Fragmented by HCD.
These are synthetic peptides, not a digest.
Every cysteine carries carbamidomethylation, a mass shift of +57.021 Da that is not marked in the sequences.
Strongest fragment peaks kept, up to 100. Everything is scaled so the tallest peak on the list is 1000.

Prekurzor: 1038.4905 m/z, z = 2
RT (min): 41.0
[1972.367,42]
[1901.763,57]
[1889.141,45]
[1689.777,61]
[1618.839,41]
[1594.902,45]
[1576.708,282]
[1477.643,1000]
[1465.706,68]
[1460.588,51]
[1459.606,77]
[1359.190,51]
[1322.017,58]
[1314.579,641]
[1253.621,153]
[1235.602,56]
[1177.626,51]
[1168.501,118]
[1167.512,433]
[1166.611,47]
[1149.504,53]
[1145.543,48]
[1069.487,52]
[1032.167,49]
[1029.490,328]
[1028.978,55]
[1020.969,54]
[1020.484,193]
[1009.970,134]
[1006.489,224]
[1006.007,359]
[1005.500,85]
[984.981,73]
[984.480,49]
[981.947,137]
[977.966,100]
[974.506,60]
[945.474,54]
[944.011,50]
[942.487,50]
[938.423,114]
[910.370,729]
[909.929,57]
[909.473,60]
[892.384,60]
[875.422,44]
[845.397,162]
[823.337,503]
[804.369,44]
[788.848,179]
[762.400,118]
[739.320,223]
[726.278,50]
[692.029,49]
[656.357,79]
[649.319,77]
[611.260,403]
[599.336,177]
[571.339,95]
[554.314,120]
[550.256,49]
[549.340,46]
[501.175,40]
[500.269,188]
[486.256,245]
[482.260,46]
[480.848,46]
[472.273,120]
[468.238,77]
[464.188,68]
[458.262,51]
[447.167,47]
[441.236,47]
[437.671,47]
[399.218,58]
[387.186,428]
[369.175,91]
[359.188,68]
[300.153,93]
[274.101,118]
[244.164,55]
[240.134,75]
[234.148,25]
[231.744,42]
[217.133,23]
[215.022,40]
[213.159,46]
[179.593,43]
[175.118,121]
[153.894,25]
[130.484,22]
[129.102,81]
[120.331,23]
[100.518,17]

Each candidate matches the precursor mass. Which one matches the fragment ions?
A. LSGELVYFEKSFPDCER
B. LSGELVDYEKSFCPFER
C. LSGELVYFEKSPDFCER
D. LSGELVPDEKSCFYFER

LSGELVYFEKSPDFCER, labeled C. Tally of matched b and y ions: 22 for A, 14 for B, 25 for C and 13 for D.

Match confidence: 0.99
Fragment assignments: y1 = 175.118 | y3 = 464.188 | y4 = 611.260 | y5 = 726.278 | y6 = 823.337 | y7 = 910.370 | y9 = 1167.512 | y10 = 1314.579 | y11 = 1477.643 | y11++ = 739.320 | y12 = 1576.708 | y12++ = 788.848 | y13 = 1689.777 | y13++ = 845.397 | y14++ = 909.929 | y15++ = 938.423 | y16++ = 981.947 | b4 = 387.186 | b5 = 500.269 | b6 = 599.336 | b7 = 762.400 | b8 = 909.473 | b10 = 1166.611 | b11 = 1253.621 | b13 = 1465.706 | y3-NH3 = 447.167 | y9-H2O = 1149.504 | y11-H2O = 1459.606 | y11-NH3 = 1460.588 | b3-H2O = 240.134 | b4-H2O = 369.175 | b5-H2O = 482.260 | b9-H2O = 1020.484 | a5 = 472.273 | a6 = 571.339 | p-H2O++ = 1029.490 | LV internal = 213.159 | SGE internal = 274.101 | GEL internal = 300.153